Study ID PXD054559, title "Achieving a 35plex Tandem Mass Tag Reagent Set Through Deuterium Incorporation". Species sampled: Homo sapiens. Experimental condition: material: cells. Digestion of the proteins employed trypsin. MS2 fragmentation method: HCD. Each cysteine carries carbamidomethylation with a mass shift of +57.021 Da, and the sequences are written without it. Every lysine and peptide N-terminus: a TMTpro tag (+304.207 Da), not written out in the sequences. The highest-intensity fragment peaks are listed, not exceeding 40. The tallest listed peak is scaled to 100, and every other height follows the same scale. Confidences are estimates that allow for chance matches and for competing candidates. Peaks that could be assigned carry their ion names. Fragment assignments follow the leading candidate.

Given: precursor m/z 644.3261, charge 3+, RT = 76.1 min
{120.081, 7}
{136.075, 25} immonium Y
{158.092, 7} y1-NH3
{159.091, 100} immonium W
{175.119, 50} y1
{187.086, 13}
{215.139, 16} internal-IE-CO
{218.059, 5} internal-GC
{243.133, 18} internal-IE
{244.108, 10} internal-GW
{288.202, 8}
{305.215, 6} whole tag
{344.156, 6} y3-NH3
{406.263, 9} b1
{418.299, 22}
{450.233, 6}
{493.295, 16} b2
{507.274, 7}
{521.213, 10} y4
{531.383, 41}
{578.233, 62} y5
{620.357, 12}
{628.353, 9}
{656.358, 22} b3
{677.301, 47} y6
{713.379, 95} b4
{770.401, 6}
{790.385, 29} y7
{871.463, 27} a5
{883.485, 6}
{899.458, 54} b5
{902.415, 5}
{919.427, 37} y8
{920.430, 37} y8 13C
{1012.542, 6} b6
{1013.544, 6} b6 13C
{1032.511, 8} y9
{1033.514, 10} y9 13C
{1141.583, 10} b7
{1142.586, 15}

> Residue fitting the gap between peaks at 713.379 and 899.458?
Gap of 186.079 observed, consistent with residue mass 186.079 for tryptophan (W).

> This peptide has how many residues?
Length: 14 residues.

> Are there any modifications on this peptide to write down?
No modification to report.

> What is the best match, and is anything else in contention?
TSYGWIEIVGCADR
How sure: 0.99

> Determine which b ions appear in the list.
b1, b2, b3, b4, b5, b6 and b7.

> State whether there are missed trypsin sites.
There are none.

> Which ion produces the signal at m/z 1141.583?
At m/z 1141.583 the ion is b7, which denotes the first 7 residues (TSYGWIE), charge 1+.